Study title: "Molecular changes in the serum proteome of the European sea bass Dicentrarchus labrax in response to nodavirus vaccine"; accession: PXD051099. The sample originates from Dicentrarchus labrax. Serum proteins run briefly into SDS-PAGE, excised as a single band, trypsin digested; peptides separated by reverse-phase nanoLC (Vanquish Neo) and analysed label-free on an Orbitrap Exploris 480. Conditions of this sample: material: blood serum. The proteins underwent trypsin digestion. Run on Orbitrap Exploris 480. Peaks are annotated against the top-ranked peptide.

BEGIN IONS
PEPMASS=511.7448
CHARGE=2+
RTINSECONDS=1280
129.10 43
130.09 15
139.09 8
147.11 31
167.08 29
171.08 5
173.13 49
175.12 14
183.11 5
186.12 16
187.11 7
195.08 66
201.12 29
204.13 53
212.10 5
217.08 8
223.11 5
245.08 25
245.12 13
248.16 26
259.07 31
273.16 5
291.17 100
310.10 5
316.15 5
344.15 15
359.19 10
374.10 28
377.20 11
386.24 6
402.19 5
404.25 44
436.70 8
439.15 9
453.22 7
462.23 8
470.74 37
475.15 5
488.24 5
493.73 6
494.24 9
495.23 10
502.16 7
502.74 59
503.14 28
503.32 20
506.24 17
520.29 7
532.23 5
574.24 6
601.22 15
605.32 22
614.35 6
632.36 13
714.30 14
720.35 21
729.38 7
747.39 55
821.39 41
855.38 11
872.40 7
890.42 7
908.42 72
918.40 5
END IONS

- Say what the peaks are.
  {"129.10": "y1-18", "130.09": "y1-17", "147.11": "y1", "173.13": "internal LS-28", "183.11": "internal LS-18", "186.12": "y2-18", "187.11": "y2-17", "201.12": "internal LS", "204.13": "y2", "212.10": "b2-64", "217.08": "internal DE-28", "245.08": "internal DE", "259.07": "b2-17", "273.16": "y3-18", "291.17": "y3", "344.15": "internal DEV", "374.10": "b3-17", "386.24": "y4-18", "404.25": "y4", "502.16": "b4-18", "502.74": "prec-18(2+)", "503.14": "b4-17", "503.32": "y5", "601.22": "b5-18", "614.35": "y6-18", "632.36": "y6", "729.38": "y7-18", "747.39": "y7"}

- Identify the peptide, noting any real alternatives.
  * QM(ox)DEVLSGK 0.99

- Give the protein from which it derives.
  Sex hormone-binding globulin (shbg, Q5MNV9), residues 158 to 166.

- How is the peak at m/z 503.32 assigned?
  Identity of m/z 503.32: y5 - the last 5 residues (VLSGK), charge 1+.